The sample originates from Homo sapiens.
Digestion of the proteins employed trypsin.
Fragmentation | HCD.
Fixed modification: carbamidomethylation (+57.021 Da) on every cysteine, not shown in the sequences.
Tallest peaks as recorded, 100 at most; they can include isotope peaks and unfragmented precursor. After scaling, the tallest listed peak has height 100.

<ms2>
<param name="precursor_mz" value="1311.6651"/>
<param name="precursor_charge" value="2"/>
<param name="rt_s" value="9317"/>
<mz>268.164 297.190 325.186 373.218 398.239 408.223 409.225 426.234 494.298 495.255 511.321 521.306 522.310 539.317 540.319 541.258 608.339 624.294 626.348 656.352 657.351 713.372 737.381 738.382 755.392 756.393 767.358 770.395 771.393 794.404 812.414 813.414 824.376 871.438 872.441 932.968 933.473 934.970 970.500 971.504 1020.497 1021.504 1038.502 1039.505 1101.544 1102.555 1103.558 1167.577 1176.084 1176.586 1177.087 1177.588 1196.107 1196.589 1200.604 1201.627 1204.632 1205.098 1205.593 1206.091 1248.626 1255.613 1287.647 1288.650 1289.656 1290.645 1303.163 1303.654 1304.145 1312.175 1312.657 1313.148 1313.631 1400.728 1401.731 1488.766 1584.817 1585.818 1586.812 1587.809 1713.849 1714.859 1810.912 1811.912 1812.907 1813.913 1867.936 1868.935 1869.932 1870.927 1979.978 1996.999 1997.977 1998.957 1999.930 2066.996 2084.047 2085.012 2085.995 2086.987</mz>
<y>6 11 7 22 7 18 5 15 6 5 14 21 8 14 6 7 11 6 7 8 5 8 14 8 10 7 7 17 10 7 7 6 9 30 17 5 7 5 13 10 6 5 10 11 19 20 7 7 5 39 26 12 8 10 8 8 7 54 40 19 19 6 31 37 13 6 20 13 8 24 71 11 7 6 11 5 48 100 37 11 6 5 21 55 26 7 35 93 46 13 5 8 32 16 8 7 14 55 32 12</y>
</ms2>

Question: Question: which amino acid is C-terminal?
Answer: Arginine, written R.

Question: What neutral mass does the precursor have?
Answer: That works out to 2621.316 Da: (m/z − 1.00728) × 2.

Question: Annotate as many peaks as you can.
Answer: y3 = 373.218 | y5 = 656.352 | y6 = 713.372 | y7 = 770.395 | y8 = 871.438 | y9 = 970.500 | y10 = 1101.544 | y11 = 1200.604 | y12 = 1287.647 | y13 = 1400.728 | y15 = 1584.817 | y16 = 1713.849 | y17 = 1810.912 | y18 = 1867.936 | y19 = 1996.999 | y23(2+) = 1176.084 | b5 = 426.234 | b6 = 539.317 | b7 = 626.348 | b8 = 755.392 | b9 = 812.414 | b11 = 1038.502 | y19-NH3 = 1979.978 | y20-NH3 = 2066.996 | y23-NH3(2+) = 1167.577 | b5-H2O = 408.223 | b6-H2O = 521.306 | b7-H2O = 608.339 | b8-H2O = 737.381 | b9-H2O = 794.404 | b11-H2O = 1020.497 | a5 = 398.239 | a6 = 511.321 | parent-NH3(2+) = 1303.163 | PGL internal = 268.164 | GPGL internal = 325.186 | PGLSEG internal = 541.258 | b5-H2O M+1 = 409.225 | b6-H2O M+1 = 522.310 | b6 M+1 = 540.319 | y5 M+1 = 657.351 | b8-H2O M+1 = 738.382 | b8 M+1 = 756.393 | y7 M+1 = 771.393 | b9 M+1 = 813.414 | y8 M+1 = 872.441 | y9 M+1 = 971.504 | b11-H2O M+1 = 1021.504 | b11 M+1 = 1039.505 | y10 M+1 = 1102.555 | y10 M+2 = 1103.558 | y12 M+1 = 1288.650 | y12 M+2 = 1289.656 | parent-NH3(2+) M+1 = 1303.654 | parent-NH3(2+) M+2 = 1304.145 | y16 M+1 = 1714.859

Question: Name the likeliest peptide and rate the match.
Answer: LTGPGLSEGPEPSISVMVTGGPWPTR
Conf.: 99%

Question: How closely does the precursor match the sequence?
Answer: Since the calculated m/z is 1311.6652, the error works out to -0.1 ppm.

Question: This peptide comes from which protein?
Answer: Marginal zone B- and B1-cell-specific protein (MZB1, Q8WU39), residues 113 to 138.

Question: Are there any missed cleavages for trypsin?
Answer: It has none.

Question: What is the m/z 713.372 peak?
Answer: m/z 713.372 is y6: the last 6 residues (GPWPTR), charge 1+.